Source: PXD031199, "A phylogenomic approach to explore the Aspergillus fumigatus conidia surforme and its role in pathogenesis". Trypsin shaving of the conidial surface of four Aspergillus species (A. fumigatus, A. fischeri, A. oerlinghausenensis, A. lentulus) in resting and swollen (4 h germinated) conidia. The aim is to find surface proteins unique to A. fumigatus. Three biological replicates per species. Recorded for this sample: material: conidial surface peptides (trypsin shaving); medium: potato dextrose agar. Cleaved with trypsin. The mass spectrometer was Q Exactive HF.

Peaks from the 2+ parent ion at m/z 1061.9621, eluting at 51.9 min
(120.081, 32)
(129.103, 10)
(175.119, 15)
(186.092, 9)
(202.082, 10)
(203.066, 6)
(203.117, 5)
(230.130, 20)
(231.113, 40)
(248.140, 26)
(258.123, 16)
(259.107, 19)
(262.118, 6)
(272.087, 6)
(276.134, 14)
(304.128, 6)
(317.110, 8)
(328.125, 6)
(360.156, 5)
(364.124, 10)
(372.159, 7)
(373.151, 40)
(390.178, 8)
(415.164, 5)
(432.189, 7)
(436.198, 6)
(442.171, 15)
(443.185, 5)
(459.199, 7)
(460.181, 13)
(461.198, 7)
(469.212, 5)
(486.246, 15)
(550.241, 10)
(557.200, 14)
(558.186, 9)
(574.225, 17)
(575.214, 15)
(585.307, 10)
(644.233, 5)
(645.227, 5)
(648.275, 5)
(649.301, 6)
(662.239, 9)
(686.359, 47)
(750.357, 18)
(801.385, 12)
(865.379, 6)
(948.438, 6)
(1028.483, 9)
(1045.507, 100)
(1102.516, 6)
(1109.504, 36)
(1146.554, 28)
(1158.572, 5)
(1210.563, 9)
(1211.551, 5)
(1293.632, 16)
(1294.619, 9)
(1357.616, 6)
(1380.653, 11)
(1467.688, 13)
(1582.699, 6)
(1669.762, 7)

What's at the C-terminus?
Arginine, symbol R.

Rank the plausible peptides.
QFNSDSSFTPFDTVNNM(ox)R
Confidence in the match: 99%

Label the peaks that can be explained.
175.12 y1 | 436.20 y3 | 550.24 y4 | 649.30 y5 | 750.36 y6 | 865.38 y7 | 1109.50 y9 | 1210.56 y10 | 1357.62 y11 | 276.13 b2 | 390.18 b3 | 585.31 y5-CH4SO | 686.36 y6-CH4SO | 801.39 y7-CH4SO | 1045.51 y9-CH4SO | 1146.55 y10-CH4SO | 1380.65 y12-CH4SO | 1467.69 y13-CH4SO | 258.12 b2-H2O | 259.11 b2-NH3 | 373.15 b3-NH3 | 459.20 b4-H2O | 460.18 b4-NH3 | 574.23 b5-H2O | 575.21 b5-NH3 | 662.24 b6-NH3 | 248.14 a2 | 317.11 internal NSD | 360.16 internal PFD | 120.08 Imm-F